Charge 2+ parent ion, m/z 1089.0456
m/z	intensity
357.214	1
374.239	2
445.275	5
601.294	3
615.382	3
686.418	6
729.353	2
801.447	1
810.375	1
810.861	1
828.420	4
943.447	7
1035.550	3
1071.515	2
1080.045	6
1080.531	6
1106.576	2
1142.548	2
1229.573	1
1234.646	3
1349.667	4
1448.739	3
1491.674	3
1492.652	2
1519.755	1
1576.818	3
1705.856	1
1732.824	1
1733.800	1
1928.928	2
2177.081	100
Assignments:
y3	374.239
y4	445.275
y6	615.382
y7	686.418
y8	801.447
y10	1035.550
y11	1106.576
y12	1234.646
y13	1349.667
y14	1448.739
y15	1519.755
y16	1576.818
y17	1705.856
b6	601.294
b8	729.353
b9	828.420
b10	943.447
b11	1071.515
b12	1142.548
b13	1229.573
b15	1491.674
b17^2+	810.375
b18	1732.824
y3-17	357.214
p-18^2+	1080.045
p-17^2+	1080.531
p	2177.081
Candidates, best first:
- KGTNAEGAVDQASFDAGIANIK [0.99]
Modified residues: none
Calculated monoisotopic mass: 2176.0760 Da
Error: +0.3 ppm
Share of listed intensity explained: 96%
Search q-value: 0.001
Source protein: Tetratricopeptide repeat-containing protein (SAMN05444388_1117, A0A1M5T6F1)
Location: 352-373
Protein's organism: Flavobacterium johnsoniae
Neutral mass: 2176.077 Da
Residues the ladder does not order: K1-A5, N20-K22

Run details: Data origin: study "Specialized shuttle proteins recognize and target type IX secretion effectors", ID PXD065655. Sample organism: Flavobacterium johnsoniae. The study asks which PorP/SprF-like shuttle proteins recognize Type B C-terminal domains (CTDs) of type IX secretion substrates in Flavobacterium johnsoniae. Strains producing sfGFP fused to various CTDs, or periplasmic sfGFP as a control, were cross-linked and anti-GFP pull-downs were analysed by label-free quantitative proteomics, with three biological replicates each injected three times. Conditions of this sample: strain: CJ1827 (streptomycin-resistant derivative of ATCC 17061); material: cell lysate; medium: Casitone Yeast Extract (CYE); extract: anti-GFP co-immunoprecipitation after DSSO cross-linking. Cleaved with trypsin. The data come from Q Exactive Plus. The peak lists were processed by MaxQuant, which moves fragments of known charge to their 1+ m/z.